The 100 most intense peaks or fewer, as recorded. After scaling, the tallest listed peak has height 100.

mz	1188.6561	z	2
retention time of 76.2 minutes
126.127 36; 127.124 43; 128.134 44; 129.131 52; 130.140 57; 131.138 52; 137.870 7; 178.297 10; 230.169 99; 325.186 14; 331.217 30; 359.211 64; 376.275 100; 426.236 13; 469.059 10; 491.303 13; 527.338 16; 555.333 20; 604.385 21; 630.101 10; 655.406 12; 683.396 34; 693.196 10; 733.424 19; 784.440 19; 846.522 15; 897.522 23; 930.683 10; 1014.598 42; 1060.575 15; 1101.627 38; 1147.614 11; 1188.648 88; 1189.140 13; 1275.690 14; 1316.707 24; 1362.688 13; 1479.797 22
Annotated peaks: 126.127 [tag reporter], 127.124 [tag reporter], 128.134 [tag reporter], 129.131 [tag reporter], 130.140 [tag reporter], 131.138 [tag reporter], 230.169 [whole tag], 325.186 [int. PVQ], 331.217 [a1], 359.211 [b1], 376.275 [y1], 426.236 [int. PVQT], 491.303 [y2], 527.338 [a3], 555.333 [b3], 604.385 [y3], 683.396 [b4], 733.424 [y4], 784.440 [b5], 846.522 [y5], 897.522 [b6], 1014.598 [y7], 1060.575 [b7], 1101.627 [y8], 1147.614 [b8], 1188.648 [parent++], 1189.140 [parent++ isotope], 1275.690 [b9], 1316.707 [y10], 1362.688 [b10], 1479.797 [y11]
Candidates:
#1 (tmt)-EPVQTLYSQSPALELDK(tmt) (0.99)
Theoretical neutral mass: 2375.2990 Da | Precursor error: -0.6 ppm | Matched intensity: 94% | Backbone bonds with an ion: 14 of 16 | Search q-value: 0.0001 | Precursor neutral mass: 2375.298 Da | Residues whose order the peaks leave open: P2-V3, P11-A12

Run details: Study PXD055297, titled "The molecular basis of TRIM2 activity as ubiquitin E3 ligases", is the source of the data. Organisms in this study: Homo sapiens and Mus musculus. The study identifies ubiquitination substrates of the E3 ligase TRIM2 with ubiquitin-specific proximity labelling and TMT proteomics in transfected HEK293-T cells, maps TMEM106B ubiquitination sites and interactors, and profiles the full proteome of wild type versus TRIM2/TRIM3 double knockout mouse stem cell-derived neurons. Sample details: method: TMT isobaric labelling, high pH reversed-phase fractionation, nanoLC-MS/MS DDA; fraction: fraction 11. Proteolysis was carried out with trypsin. The fragmentation method was HCD.